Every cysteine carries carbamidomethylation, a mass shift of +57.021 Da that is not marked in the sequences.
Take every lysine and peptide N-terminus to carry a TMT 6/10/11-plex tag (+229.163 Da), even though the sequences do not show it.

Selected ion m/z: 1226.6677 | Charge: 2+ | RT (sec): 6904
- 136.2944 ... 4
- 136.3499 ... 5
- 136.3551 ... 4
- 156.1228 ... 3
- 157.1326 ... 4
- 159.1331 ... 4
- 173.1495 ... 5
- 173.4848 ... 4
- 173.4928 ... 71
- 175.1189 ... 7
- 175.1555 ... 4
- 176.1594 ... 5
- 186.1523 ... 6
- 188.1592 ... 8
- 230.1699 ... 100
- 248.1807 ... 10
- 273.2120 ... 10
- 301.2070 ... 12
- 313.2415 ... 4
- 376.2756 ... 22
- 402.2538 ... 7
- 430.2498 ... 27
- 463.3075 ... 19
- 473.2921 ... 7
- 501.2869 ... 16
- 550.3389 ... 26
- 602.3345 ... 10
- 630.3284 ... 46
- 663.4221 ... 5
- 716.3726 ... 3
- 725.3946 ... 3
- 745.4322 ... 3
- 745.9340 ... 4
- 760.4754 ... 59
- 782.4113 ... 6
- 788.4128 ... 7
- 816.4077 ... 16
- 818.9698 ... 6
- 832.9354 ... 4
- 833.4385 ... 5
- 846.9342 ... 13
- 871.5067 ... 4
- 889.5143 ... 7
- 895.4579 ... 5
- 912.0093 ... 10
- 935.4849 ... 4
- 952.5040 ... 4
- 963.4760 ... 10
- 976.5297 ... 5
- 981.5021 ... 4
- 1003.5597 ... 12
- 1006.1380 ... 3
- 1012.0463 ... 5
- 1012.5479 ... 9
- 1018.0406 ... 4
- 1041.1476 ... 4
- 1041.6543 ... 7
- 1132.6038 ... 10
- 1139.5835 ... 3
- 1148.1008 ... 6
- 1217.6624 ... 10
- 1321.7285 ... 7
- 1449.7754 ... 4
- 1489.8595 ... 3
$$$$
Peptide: AEAEWFKENEPLSSK 0.99
Formula: C103[13C]12H177N22[15N]3O33; Theoretical neutral mass: 2451.3254 Da; Precursor mass error: -1.9 ppm; Bonds covered: 14 of 14; Neutral mass: 2451.321 Da
Fragment ions: [(230.1699, "tag ion"), (760.4754, "y5"), (630.3284, "b4"), (430.2498, "b2"), (550.3389, "y3"), (376.2756, "y1"), (463.3075, "y2"), (816.4077, "b5"), (501.2869, "b3"), (846.9342, "b10^2+"), (301.2070, "b1"), (1003.5597, "y7"), (1132.6038, "y8"), (912.0093, "y11^2+"), (602.3345, "a4"), (963.4760, "b6"), (273.2120, "a1"), (1217.6624, "parent-H2O^2+"), (1012.5479, "y13^2+ 13C"), (402.2538, "a2"), (473.2921, "a3"), (788.4128, "a5"), (889.5143, "y6"), (818.9698, "y10^2+"), (782.4113, "b9^2+"), (895.4579, "b11^2+"), (1012.0463, "y13^2+"), (663.4221, "y4"), (976.5297, "y12^2+"), (871.5067, "y6-H2O"), (935.4849, "a6"), (1449.7754, "b8"), (745.9340, "y9^2+ 13C"), (745.4322, "y9^2+"), (1489.8595, "y9"), (725.3946, "b8^2+")]

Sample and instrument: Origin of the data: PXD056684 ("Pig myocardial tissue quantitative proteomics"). The sample was prepared from Sus scrofa domesticus. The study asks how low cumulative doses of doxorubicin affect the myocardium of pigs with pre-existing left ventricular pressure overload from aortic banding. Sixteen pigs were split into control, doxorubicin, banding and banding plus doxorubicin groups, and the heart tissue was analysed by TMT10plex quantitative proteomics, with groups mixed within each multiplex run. Sample details: strain: Large White; material: myocardial tissue. Protease for the digest: trypsin. Fragment spectra were generated by HCD and measured on Orbitrap Fusion.